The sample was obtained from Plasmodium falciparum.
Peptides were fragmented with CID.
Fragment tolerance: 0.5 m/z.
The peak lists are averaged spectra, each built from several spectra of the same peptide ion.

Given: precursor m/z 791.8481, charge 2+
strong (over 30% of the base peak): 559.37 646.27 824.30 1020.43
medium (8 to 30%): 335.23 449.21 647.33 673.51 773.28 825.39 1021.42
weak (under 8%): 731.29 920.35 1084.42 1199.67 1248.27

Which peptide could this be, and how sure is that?
C[+39.9949]IQNFINFNNC[+57.0215]R 0.99

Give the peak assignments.
646.27: b5, 824.30: y6, 1020.43: b8, 825.39: y6 isotope, 647.33: b5 isotope, 1021.42: b8 isotope, 449.21: y3, 335.23: y2, 731.29: a6, 1084.42: y8, 920.35: y7-NH3

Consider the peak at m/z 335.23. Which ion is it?
For m/z 335.23, the assignment is y2: the last 2 residues (CR), charge 1+.

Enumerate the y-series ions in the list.
y2, y3, y6 and y8.